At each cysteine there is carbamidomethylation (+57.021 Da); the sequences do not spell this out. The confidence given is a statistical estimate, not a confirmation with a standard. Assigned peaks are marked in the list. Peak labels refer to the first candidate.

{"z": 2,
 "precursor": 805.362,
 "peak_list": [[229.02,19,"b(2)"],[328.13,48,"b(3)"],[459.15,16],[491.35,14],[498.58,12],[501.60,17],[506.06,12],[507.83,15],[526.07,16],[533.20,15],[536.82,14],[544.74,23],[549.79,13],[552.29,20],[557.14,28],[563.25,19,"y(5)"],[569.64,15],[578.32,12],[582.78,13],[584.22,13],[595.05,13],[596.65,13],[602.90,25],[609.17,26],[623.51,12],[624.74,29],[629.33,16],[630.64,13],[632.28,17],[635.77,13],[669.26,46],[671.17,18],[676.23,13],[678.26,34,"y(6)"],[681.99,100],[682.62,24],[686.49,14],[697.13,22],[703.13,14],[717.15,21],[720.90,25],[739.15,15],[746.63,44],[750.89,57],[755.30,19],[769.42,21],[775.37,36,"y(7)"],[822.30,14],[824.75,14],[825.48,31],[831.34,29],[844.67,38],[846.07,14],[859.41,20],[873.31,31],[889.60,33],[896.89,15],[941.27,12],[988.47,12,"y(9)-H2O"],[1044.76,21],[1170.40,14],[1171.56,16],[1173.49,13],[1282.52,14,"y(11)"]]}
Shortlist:
1. NNVIYACPDATEDK	0.90
Mods: only the fixed ones
Molecular formula: C67H104N18O26S
Intensity explained: 13%
Protein match: ABC transporter related (Tery_3782, Q10Y45)
Taxon: Trichodesmium erythraeum
Observed mass: 1608.709 Da

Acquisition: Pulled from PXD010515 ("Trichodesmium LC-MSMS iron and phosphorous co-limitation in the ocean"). organism=Trichodesmium erythraeum IMS101. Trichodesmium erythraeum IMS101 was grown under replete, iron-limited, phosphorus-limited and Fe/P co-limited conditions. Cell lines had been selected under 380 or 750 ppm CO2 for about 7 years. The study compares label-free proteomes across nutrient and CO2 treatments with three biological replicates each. The protein sample was treated with trypsin for digestion. The spectra were recorded on Orbitrap Fusion. Fragment masses are of low resolution, good to about 0.5 m/z.